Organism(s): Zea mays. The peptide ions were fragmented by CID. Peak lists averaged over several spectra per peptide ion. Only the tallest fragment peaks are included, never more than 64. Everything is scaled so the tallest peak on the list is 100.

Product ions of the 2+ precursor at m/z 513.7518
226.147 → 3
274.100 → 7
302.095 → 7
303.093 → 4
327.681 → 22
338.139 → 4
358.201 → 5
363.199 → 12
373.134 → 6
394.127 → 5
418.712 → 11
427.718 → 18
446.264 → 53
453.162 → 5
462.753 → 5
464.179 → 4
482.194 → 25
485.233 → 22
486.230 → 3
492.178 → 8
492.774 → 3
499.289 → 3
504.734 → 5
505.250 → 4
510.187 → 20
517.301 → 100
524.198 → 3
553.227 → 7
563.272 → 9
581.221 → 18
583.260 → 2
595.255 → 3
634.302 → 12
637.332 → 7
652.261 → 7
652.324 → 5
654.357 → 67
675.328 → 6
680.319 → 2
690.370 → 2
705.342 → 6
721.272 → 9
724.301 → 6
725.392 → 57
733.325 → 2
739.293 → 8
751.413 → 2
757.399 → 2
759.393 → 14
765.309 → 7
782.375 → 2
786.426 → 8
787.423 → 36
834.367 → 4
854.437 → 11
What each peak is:
ion	m/z
y4	446.264
y5 +A	517.301
y6 +H	654.357
y6++	327.681
y7 +A	725.392
y7++	363.199
y8 +E	854.437
y8++	427.718
y9++ +N[+0.9840]	485.233
b3 +GN[+0.9840]E	302.095
b4 +A	373.134
b5 +H	510.187
b6 +A	581.221
b7 +A	652.261
b8 +S	739.293
y3-NH3	358.201
y5-H2O	499.289
y6-NH3	637.332
y8-H2O++	418.712
b5-H2O	492.178
b8-H2O	721.272
b9-H2O	834.367
a3	274.100
a5	482.194
a6	553.227
parent-H2O++	504.734
internal EAH	338.139
internal N[+0.9840]EAH	453.162
Interpretation: GN[+0.9840]EAHAASIR
Probability: 99%
Modifications: deamidation on N2 | Theoretical neutral mass: 1025.4890 Da | Explained intensity: 77% | Backbone bonds with an ion: 8 of 9 | Residues whose order the peaks leave open: I9-R10